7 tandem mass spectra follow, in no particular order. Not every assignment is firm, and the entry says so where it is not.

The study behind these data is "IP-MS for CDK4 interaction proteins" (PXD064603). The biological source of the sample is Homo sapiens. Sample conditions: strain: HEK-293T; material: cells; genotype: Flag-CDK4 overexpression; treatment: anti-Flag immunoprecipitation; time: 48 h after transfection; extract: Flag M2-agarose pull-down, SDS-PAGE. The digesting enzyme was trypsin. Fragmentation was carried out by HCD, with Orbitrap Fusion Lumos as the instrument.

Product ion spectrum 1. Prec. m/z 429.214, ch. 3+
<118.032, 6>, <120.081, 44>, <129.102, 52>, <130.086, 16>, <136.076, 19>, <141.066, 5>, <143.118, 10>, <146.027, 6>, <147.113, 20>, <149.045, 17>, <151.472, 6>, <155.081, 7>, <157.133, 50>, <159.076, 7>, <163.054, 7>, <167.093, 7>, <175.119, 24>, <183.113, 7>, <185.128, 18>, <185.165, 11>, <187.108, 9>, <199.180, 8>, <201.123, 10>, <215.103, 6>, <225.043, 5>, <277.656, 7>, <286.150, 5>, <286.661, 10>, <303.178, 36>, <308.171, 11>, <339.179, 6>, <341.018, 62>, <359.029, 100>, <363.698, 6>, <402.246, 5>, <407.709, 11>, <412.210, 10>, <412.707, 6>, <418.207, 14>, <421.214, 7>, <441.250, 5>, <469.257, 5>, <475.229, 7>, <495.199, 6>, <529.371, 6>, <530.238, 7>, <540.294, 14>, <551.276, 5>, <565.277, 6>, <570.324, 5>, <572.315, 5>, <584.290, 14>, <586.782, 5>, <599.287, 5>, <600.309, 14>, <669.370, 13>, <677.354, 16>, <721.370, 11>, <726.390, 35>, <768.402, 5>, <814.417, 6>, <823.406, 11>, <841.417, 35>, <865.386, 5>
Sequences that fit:
1) IIH[Carbamidomethyl]GQDFDQR (prob. 0.40)
2) IIHGQD[Carbamidomethyl]FDQR (prob. 0.35)
3) something unlisted (prob. 0.25)
Too few site-determining ions to place the modification firmly.
Peak annotations (first sequence): {"120.08": "immonium F", "175.12": "y1", "199.18": "a2", "286.15": "y2-NH3", "303.18": "y2", "418.21": "y3", "530.24": "y8++", "565.28": "y4", "586.78": "y9++", "721.37": "b6", "865.39": "y7"}

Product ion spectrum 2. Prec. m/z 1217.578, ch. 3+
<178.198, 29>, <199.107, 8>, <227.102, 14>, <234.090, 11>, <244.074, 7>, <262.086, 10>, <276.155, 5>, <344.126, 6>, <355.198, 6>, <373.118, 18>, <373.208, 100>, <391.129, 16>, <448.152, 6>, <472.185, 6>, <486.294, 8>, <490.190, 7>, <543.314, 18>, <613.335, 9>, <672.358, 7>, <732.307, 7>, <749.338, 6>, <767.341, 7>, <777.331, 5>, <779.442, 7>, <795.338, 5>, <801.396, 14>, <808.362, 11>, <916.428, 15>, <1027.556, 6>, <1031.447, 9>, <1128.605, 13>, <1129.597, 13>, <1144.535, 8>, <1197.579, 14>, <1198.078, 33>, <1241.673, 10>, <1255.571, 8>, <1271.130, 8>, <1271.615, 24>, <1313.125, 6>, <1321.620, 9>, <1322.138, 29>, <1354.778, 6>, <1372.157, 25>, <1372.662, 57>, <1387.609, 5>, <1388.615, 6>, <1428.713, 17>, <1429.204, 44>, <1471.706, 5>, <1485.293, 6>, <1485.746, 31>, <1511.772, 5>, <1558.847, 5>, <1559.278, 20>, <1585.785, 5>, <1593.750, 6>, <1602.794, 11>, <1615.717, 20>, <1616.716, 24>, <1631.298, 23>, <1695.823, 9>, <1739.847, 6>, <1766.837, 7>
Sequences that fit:
1) C[Propionamide]SEGSFLLTTFPRPVTVEPMDQLDDEEGLPEK (prob. 0.75)
2) something unlisted (prob. 0.25)
Peak annotations: {"199.11": "EP-CO internal", "227.10": "EP internal", "234.09": "a2", "244.07": "b2-H2O", "262.09": "b2", "276.16": "y2", "344.13": "PMD internal", "355.20": "y3-H2O", "373.12": "b3-H2O", "373.21": "y3", "391.13": "b3", "448.15": "b4", "472.19": "PMDQ internal", "486.29": "y4", "543.31": "y5", "672.36": "y6", "767.34": "a7", "777.33": "b7-H2O", "795.34": "b7", "801.40": "y7", "808.36": "y14++", "916.43": "y8", "1031.45": "y9", "1144.54": "y10", "1197.58": "y21++", "1198.08": "y21++ isotope", "1255.57": "y11-NH3", "1271.13": "y22++", "1313.13": "y23-NH3++", "1321.62": "y23++", "1372.16": "y24++", "1372.66": "y24++ isotope", "1387.61": "y12", "1388.62": "y12 isotope", "1428.71": "y25++", "1429.20": "y25++ isotope", "1615.72": "y14", "1616.72": "y14 isotope"}

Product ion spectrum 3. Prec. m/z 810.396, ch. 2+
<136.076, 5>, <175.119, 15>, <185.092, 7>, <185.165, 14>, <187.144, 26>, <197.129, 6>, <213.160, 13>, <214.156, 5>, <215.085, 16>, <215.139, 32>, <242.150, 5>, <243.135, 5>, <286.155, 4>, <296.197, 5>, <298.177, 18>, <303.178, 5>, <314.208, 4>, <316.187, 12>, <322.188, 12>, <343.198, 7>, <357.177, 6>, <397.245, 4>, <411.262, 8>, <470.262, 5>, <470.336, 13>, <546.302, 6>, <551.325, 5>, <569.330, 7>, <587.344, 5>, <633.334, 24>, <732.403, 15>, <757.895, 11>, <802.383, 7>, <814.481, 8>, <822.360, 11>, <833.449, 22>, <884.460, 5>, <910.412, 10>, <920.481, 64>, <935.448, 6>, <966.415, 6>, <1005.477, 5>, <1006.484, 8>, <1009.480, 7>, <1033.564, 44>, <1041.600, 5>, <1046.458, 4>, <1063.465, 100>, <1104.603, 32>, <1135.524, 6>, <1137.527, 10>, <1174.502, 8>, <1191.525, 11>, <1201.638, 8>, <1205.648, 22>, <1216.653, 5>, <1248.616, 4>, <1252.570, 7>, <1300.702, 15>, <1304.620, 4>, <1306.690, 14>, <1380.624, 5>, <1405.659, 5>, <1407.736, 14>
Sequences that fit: not identified

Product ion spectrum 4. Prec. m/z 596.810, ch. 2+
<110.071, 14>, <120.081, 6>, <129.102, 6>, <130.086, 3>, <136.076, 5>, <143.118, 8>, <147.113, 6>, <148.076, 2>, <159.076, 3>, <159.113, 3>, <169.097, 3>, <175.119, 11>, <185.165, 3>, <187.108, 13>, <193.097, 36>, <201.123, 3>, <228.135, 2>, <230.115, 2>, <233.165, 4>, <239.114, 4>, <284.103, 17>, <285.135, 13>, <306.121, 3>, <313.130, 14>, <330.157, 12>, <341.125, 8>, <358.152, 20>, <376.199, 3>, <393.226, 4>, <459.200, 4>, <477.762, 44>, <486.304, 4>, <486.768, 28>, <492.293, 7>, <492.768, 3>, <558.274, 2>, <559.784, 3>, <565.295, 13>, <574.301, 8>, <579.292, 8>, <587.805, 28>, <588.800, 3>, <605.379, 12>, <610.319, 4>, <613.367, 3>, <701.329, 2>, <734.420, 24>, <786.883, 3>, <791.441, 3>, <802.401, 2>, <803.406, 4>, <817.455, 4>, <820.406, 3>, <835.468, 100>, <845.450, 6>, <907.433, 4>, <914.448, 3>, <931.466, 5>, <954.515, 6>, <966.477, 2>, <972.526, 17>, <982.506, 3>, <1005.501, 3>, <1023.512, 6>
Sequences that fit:
1) [Carbamidomethyl]-YHTEIVFAR (prob. 0.80)
2) something unlisted (prob. 0.20)
Peak annotations: {"110.07": "immonium H", "120.08": "immonium F", "136.08": "immonium Y", "175.12": "y1", "193.10": "a1", "239.11": "HT internal", "330.16": "a2", "358.15": "b2", "376.20": "y3-NH3", "393.23": "y3", "459.20": "b3", "477.76": "y8-H2O++", "486.77": "y8++", "492.29": "y4", "587.81": "precursor-H2O++", "605.38": "y5", "701.33": "b5", "734.42": "y6", "817.46": "y7-H2O", "835.47": "y7", "954.52": "y8-H2O", "972.53": "y8"}

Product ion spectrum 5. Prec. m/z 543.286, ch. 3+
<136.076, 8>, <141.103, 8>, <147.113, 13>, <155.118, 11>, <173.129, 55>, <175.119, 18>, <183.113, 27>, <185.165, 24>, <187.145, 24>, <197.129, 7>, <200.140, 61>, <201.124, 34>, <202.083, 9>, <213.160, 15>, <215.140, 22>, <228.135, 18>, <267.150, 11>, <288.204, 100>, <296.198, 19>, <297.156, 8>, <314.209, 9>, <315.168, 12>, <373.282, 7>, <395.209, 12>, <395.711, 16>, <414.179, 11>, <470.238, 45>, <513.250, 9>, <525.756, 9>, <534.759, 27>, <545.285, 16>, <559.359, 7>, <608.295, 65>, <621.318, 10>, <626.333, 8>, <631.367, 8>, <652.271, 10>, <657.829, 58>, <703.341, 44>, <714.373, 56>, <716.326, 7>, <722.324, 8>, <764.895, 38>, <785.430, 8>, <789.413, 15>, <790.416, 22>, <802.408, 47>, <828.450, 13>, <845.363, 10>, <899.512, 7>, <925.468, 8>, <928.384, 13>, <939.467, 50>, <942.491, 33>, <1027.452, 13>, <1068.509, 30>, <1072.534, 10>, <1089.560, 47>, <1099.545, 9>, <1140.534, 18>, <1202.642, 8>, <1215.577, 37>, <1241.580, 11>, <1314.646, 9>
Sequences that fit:
1) VTLVFEHVD[Carbamidomethyl]QDLR (prob. 0.40)
2) VTLVFEHVDQD[Carbamidomethyl]LR (prob. 0.35)
3) something unlisted (prob. 0.25)
Too few site-determining ions to place the modification firmly.
Peak annotations (first sequence): {"173.13": "a2", "175.12": "y1", "183.11": "b2-H2O", "185.17": "LV-CO internal", "187.15": "TL-CO internal", "197.13": "TL-H2O internal", "201.12": "b2", "213.16": "LV internal", "215.14": "TL internal", "288.20": "y2", "296.20": "b3-H2O", "314.21": "b3", "414.18": "FEH internal", "470.24": "y7++", "513.25": "VFEH internal", "525.76": "y8-H2O++", "534.76": "y8++", "608.30": "y9++", "657.83": "y10++", "703.34": "y5", "714.37": "y11++", "764.90": "y12++", "802.41": "y6", "939.47": "y7", "1068.51": "y8", "1215.58": "y9", "1314.65": "y10"}

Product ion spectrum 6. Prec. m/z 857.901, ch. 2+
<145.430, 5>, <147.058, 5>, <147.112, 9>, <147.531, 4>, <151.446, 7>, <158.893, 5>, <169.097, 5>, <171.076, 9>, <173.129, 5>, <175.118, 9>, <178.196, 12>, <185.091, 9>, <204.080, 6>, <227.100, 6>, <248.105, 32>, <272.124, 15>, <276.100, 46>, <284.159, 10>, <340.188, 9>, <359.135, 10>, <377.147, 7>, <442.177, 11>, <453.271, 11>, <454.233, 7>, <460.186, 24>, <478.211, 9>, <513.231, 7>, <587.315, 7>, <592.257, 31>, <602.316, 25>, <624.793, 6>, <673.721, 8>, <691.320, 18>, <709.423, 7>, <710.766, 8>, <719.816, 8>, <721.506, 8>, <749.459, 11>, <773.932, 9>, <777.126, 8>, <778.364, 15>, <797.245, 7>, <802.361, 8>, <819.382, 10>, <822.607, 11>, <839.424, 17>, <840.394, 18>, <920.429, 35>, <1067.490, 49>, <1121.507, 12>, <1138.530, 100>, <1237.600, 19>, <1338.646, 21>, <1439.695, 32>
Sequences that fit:
1) TC[Propionamide]TTVAFTQVNSEDK (prob. 0.75)
2) something unlisted (prob. 0.25)
Peak annotations: {"147.11": "y1", "248.11": "a2", "276.10": "b2", "359.14": "b3-H2O", "377.15": "b3", "460.19": "b4-H2O", "478.21": "y4", "592.26": "y5", "691.32": "y6", "802.36": "y7-NH3", "819.38": "y7", "920.43": "y8", "1067.49": "y9", "1121.51": "y10-NH3", "1138.53": "y10", "1338.65": "y12", "1439.70": "y13"}

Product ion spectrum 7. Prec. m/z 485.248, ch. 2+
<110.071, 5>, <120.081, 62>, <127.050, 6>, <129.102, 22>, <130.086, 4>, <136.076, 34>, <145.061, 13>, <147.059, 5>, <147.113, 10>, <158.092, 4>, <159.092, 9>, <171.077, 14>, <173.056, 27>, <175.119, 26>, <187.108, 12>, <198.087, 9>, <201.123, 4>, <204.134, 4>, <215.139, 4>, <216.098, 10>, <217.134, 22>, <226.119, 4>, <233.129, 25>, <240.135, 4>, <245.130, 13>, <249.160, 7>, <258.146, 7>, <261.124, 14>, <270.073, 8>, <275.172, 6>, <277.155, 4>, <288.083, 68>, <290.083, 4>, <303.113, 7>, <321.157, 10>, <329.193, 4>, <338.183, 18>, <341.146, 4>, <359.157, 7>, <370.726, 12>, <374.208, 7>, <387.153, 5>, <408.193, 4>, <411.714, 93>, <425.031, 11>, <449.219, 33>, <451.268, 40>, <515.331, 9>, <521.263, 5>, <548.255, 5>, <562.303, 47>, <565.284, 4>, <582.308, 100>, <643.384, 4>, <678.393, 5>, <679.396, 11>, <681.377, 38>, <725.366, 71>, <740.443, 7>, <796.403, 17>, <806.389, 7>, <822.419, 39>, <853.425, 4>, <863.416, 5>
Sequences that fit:
1) FPYLC[Propionamide]QK (prob. 0.90)
Peak annotations: {"120.08": "immonium F", "129.10": "y1-H2O", "130.09": "y1-NH3", "136.08": "immonium Y", "147.11": "y1", "217.13": "a2", "233.13": "PY-CO internal", "245.13": "b2", "249.16": "YL-CO internal", "258.15": "y2-NH3", "261.12": "PY internal", "275.17": "y2", "277.16": "YL internal", "303.11": "C[Propionamide]Q internal", "374.21": "PYL internal", "408.19": "b3", "411.71": "y6++", "449.22": "y3", "548.26": "PYLC[Propionamide] internal", "562.30": "y4", "725.37": "y5", "822.42": "y6"}